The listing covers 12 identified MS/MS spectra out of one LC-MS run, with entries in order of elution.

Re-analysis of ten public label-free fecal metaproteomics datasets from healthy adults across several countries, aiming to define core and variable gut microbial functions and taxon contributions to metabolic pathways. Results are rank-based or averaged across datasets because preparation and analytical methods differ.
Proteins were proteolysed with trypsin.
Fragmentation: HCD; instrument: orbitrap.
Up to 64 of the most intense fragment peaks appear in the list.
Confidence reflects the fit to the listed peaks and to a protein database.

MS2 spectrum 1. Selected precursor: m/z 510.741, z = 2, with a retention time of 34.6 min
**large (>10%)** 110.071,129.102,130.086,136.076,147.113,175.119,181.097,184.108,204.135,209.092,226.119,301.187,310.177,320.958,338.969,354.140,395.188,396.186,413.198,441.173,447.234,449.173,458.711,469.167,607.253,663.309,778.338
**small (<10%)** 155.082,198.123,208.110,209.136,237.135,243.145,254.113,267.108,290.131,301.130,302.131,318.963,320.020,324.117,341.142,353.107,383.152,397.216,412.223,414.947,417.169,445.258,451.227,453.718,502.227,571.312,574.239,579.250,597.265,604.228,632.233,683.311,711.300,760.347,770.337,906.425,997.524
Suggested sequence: NKDSEHYK - 99%
Molecular formula: C43H65N13O16 | Bond coverage: 6 of 7 | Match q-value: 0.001
Ion assignments: y1 147.113, y2 310.177, y3 447.234, y5 663.309, y6 778.338, y7 906.425, y7²⁺ 453.718, b2 243.145, b5 574.239, b6 711.300, y1-H2O 129.102, y1-NH3 130.086, b2-NH3 226.119, b3-NH3 341.142, a6 683.311, prec-NH3²⁺ 502.227, internal-SEH 354.140, internal-DSEH 469.167, imm(H) 110.071, imm(Y) 136.076

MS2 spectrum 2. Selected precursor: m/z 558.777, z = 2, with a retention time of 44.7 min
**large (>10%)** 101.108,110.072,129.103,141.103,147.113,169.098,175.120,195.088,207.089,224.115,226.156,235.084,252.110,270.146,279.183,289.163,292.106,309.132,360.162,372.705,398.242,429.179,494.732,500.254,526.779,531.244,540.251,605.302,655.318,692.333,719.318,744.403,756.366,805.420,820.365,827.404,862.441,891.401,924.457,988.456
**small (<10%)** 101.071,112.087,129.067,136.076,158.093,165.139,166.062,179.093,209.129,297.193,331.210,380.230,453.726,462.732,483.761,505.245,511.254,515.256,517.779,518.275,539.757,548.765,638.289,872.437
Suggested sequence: KPATPGM[Oxidation]ENR - 98%
Molecular formula: C45H77N15O16S | Bond coverage: 6 of 9 | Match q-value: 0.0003
Ion assignments: y1 175.120, y2 289.163, y6 719.318, y6²⁺ 360.162, y7 820.365, y8 891.401, y9 988.456, y9²⁺ 494.732, b2 226.156, b3 297.193, b4 398.242, y1-NH3 158.093, y6-CH4SO 655.318, y7-CH4SO 756.366, y8-CH4SO 827.404, y9-CH4SO 924.457, y9-CH4SO²⁺ 462.732, b2-NH3 209.129, b3-H2O 279.183, b4-H2O 380.230, a1 101.108, prec-CH4SO²⁺ 526.779, internal-PAT 270.146, imm(R-NH3) 112.087

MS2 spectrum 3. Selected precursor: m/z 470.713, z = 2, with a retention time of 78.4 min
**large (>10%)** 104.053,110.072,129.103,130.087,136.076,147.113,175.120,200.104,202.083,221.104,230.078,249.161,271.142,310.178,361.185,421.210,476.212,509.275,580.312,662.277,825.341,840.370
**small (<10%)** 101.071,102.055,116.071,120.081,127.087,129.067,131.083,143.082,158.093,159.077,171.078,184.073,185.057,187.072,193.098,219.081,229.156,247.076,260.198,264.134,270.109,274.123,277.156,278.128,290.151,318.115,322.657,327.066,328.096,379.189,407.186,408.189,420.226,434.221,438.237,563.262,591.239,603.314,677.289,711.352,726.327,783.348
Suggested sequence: NDMAAQYK - 99%
Molecular formula: C39H61N11O14S | Bond coverage: 6 of 7 | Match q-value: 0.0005
Ion assignments: y1 147.113, y2 310.178, y3 438.237, y4 509.275, y5 580.312, y6 711.352, b2 230.078, y1-H2O 129.103, y1-NH3 130.087, y3-H2O 420.226, y3-NH3 421.210, a2 202.083, internal-AAQ 271.142, internal-MAA 274.123, internal-DMA 318.115, imm(Q) 101.071, imm(M) 104.053, imm(Y) 136.076

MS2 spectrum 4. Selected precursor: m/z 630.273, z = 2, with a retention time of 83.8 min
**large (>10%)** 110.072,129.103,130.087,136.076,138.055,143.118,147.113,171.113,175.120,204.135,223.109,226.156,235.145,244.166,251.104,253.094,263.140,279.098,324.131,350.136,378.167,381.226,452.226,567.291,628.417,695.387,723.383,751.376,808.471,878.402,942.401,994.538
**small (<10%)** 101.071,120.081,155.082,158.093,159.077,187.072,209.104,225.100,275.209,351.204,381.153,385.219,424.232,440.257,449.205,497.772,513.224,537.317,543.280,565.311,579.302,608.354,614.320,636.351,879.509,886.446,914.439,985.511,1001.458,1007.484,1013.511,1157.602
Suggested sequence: VAM[Oxidation]GGTDNM[Oxidation]FGK - 90%
Molecular formula: C51H82N14O19S2 | Bond coverage: 5 of 11 | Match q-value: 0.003
Ion assignments: y1 147.113, y2 204.135, y3 351.204, y9 942.401, b2 171.113, y1-H2O 129.103, y1-NH3 130.087, y9-CH4SO 878.402, a2 143.118, imm(F) 120.081
Likely interfering peptide: VYDALKDAHPK, charge 2, m/z 628.84; its peaks: y2 244.166, b2 263.140, b3 378.167, y3 381.226, b4 449.205, y5 567.291, y6 695.387, y7 808.471, y8 879.509, y9 994.538, b9 1013.511, y10 1157.602

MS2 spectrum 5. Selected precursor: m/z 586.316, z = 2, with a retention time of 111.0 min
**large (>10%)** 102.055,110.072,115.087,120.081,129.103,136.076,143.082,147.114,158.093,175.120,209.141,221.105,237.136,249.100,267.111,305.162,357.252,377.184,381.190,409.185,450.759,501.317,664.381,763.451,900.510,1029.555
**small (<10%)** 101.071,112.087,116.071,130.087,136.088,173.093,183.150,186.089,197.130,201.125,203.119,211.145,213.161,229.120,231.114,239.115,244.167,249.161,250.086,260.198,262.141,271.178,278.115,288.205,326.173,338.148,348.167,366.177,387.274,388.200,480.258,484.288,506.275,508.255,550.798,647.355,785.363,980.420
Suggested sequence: AAEHVYNVLR - 99%
Molecular formula: C52H82N16O15 | Bond coverage: 9 of 9 | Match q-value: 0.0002
Ion assignments: y1 175.120, y2 288.205, y3 387.274, y4 501.317, y5 664.381, y6 763.451, y7 900.510, y7²⁺ 450.759, y8 1029.555, y9²⁺ 550.798, b2 143.082, b4 409.185, b5 508.255, b7 785.363, y1-NH3 158.093, y2-NH3 271.178, y4-NH3 484.288, y5-NH3 647.355, y8-H2O²⁺ 506.275, a2 115.087, a4 381.190, a5 480.258, internal-HV-CO 209.141, internal-VL 213.161, internal-HV 237.136, internal-EH-CO 239.115, internal-EH-H2O 249.100, internal-EH 267.111, internal-YN 278.115, internal-AEH 338.148, internal-EHV-H2O 348.167, internal-EHV 366.177, internal-VYN 377.184, imm(E) 102.055, imm(H) 110.072, imm(R-NH3) 112.087, imm(Y) 136.076

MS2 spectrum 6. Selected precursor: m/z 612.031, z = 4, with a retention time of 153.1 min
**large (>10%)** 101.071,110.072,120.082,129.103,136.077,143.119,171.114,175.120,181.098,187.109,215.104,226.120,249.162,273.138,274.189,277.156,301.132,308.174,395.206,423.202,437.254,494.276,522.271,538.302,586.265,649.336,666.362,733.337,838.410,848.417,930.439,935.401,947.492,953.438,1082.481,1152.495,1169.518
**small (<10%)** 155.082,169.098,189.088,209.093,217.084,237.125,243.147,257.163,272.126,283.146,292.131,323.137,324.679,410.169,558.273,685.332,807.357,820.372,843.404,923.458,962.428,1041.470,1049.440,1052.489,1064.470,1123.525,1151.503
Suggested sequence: VDGLHYFSDNKSEDGDQTYVR - 99%
Molecular formula: C105H153N29O39 | Bond coverage: 14 of 20 | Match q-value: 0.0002
Ion assignments: y1 175.120, y2 274.189, y3 437.254, y4 538.302, y5 666.362, y7 838.410, y8 953.438, y9 1082.481, y10 1169.518, y14²⁺ 807.357, y16²⁺ 962.428, b2 215.104, b3 272.126, b5 522.271, b6 685.332, y2-NH3 257.163, y5-NH3 649.336, y5-H2O²⁺ 324.679, y9-H2O 1064.470, y10-H2O 1151.503, y10-NH3 1152.495, a2 187.109, a5 494.276, internal-GL-CO 143.119, internal-GL 171.114, internal-SE-CO 189.088, internal-SE 217.084, internal-NK 243.147, internal-HY-CO 273.138, internal-HY 301.132, internal-GLH 308.174, internal-DGLH 423.202, imm(Q) 101.071, imm(H) 110.072, imm(F) 120.082, imm(Y) 136.077

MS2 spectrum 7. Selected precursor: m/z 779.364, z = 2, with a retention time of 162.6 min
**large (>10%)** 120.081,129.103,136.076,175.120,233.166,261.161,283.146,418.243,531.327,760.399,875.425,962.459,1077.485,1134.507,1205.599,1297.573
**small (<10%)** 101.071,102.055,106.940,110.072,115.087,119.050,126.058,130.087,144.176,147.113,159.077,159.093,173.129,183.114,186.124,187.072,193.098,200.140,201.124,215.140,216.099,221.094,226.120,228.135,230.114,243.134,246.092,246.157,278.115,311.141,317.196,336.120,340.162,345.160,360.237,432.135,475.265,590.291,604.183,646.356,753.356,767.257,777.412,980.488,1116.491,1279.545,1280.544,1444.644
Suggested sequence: IFYGDSDNDITAAR - 99%
Molecular formula: C67H100N18O25 | Bond coverage: 13 of 13 | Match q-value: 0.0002
Ion assignments: y1 175.120, y2 246.157, y3 317.196, y4 418.243, y5 531.327, y6 646.356, y7 760.399, y8 875.425, y9 962.459, y10 1077.485, y11 1134.507, y12 1297.573, y13 1444.644, b2 261.161, y11-H2O 1116.491, y12-NH3 1280.544, a2 233.166, internal-YG-CO 193.098, internal-IT 215.140, internal-YG 221.094, internal-FY-CO 283.146, internal-FY 311.141, internal-YGD 336.120, internal-DSDN 432.135, imm(F) 120.081, imm(Y) 136.076

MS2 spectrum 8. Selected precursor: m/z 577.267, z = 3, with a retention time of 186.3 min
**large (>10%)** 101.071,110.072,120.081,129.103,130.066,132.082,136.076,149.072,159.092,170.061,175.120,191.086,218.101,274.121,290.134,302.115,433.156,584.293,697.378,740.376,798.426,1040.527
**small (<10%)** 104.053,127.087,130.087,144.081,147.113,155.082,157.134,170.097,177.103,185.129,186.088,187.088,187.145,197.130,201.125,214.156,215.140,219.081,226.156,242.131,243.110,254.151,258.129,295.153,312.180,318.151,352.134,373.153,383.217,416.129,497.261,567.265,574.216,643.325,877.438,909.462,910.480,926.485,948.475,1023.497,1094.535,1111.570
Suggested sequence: WMDWANQTLSNAHR - 99%
Molecular formula: C75H108N24O22S | Bond coverage: 11 of 13 | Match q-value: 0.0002
Ion assignments: y1 175.120, y2 312.180, y3 383.217, y4 497.261, y5 584.293, y6 697.378, y7 798.426, y8 926.485, y9 1040.527, y10 1111.570, b3 433.156, y2-NH3 295.153, y5-NH3 567.265, y8-NH3 909.462, y9-NH3 1023.497, y10-NH3 1094.535, a2 290.134, internal-AN 186.088, internal-TL-CO 187.145, internal-TL-H2O 197.130, internal-LS 201.125, internal-TL 215.140, internal-NQ 243.110, internal-DW-CO 274.121, internal-DW 302.115, internal-DWA 373.153, imm(Q) 101.071, imm(M) 104.053, imm(H) 110.072, imm(W) 159.092
Likely interfering peptide: M[Oxidation]AVGFM[Oxidation]LAHPYGFTR, charge 3, m/z 577.28; its peaks: b2 219.081, b3 318.151, y5 643.325, y6 740.376, y7 877.438, y8 948.475

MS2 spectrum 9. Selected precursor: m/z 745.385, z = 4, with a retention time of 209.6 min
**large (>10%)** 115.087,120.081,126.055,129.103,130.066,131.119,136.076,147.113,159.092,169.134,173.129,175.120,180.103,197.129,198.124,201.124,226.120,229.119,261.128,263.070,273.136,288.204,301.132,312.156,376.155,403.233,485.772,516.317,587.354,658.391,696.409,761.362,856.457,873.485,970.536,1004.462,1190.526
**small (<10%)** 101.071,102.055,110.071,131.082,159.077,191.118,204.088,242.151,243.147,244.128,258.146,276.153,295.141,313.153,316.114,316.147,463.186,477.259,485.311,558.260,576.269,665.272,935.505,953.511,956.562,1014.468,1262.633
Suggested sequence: LM[Oxidation]DLSINKNWIDKEEYPQSAAIDLR - 99%
Molecular formula: C131H208N34O43S | Bond coverage: 12 of 24 | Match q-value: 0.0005
Ion assignments: y1 175.120, y2 288.204, y3 403.233, y4 516.317, y5 587.354, y6 658.391, y8 873.485, y9 970.536, y9²⁺ 485.772, y11 1262.633, b2 261.128, b3 376.155, b5 576.269, y8-NH3 856.457, y9-NH3 953.511, y9-NH3²⁺ 477.259, b2-CH4SO 197.129, b3-CH4SO 312.156, b5-H2O 558.260, internal-SA-CO 131.082, internal-SA 159.077, internal-LS-CO 173.129, internal-PQ-CO 198.124, internal-LS 201.124, internal-PQ 226.120, internal-DL 229.119, internal-NK 243.147, internal-DK 244.128, internal-KE 258.146, internal-M[Oxidation]D 263.070, internal-NW-CO 273.136, internal-PQS-H2O 295.141, internal-NW 301.132, internal-PQS 313.153, internal-M[Oxidation]DLS 463.186, imm(Q) 101.071, imm(E) 102.055, imm(Y) 136.076, imm(W) 159.092

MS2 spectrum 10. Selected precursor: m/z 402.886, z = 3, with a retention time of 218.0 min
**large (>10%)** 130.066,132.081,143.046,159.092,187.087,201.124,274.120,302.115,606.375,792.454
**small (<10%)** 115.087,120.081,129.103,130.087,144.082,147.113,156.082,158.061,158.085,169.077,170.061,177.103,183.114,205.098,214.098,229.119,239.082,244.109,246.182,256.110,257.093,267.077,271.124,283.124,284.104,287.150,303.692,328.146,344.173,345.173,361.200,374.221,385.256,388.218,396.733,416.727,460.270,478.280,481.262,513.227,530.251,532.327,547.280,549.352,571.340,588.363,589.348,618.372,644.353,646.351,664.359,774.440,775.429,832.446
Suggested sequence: IDWWGFRVK - 99%
Molecular formula: C60H83N15O12 | Bond coverage: 7 of 8 | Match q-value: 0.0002
Ion assignments: y1 147.113, y2 246.182, y4 549.352, y5 606.375, y5²⁺ 303.692, y6 792.454, y6²⁺ 396.733, y8²⁺ 547.280, b2 229.119, y1-H2O 129.103, y1-NH3 130.087, y3-NH3 385.256, y4-NH3 532.327, y5-NH3 589.348, y6-NH3 775.429, y6-NH3²⁺ 388.218, y7-NH3²⁺ 481.262, a2 201.124, internal-GF-CO 177.103, internal-GF 205.098, internal-WG 244.109, internal-DW-CO 274.120, internal-DW 302.115, internal-GFR 361.200, internal-GFRV 460.270, imm(F) 120.081, imm(W) 159.092

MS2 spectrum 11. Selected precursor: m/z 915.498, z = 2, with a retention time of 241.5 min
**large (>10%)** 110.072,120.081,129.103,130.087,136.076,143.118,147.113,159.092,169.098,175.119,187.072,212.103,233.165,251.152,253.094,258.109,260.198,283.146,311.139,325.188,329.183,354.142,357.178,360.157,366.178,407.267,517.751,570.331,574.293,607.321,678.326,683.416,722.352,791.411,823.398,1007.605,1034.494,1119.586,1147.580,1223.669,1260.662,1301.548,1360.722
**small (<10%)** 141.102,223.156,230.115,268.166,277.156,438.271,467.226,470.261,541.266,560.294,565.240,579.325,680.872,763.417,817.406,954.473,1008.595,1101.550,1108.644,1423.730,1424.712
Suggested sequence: ADAVLHDTPNILYFIK - 99%
Molecular formula: C86H132N20O24 | Bond coverage: 13 of 15 | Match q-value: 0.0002
Ion assignments: y1 147.113, y2 260.198, y3 407.267, y4 570.331, y5 683.416, y8 1007.605, y9 1108.644, y10 1223.669, y11 1360.722, y11²⁺ 680.872, b2 187.072, b3 258.109, b4 357.178, b5 470.261, b6 607.321, b7 722.352, b8 823.398, b10 1034.494, b10²⁺ 517.751, b11 1147.580, b11²⁺ 574.293, b12 1260.662, b13 1423.730, y1-H2O 129.103, y1-NH3 130.087, a3 230.115, a4 329.183, a6 579.325, a11 1119.586, internal-PN 212.103, internal-LH-CO 223.156, internal-LH 251.152, internal-HD 253.094, internal-LY 277.156, internal-YF-CO 283.146, internal-YF 311.139, internal-PNI 325.188, internal-HDT 354.142, internal-LHD 366.178, internal-PNIL 438.271, internal-LHDT 467.226, imm(H) 110.072, imm(F) 120.081, imm(Y) 136.076

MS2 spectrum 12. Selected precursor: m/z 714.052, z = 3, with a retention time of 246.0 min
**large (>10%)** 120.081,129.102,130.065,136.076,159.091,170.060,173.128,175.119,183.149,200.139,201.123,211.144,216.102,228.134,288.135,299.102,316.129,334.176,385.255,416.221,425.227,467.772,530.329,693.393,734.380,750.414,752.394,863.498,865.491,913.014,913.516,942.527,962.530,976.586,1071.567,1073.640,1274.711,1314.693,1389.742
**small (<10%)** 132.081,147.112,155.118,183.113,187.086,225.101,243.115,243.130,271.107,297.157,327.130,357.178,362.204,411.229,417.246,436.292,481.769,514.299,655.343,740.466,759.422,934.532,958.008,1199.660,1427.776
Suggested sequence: WEPPLKDGGSPILGYIIER - 99%
Molecular formula: C100H154N24O28 | Bond coverage: 12 of 18 | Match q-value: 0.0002
Ion assignments: y1 175.119, y3 417.246, y4 530.329, y5 693.393, y6 750.414, y7 863.498, y8 976.586, y9 1073.640, y12 1274.711, y13 1389.742, y14²⁺ 759.422, y17²⁺ 913.014, b2 316.129, b6-NH3 734.380, a2 288.135, internal-PL-CO 183.149, internal-PL 211.144, internal-LGY 334.176, internal-PPLK 436.292, imm(Y) 136.076, imm(W) 159.091, y17²⁺ iso1 913.516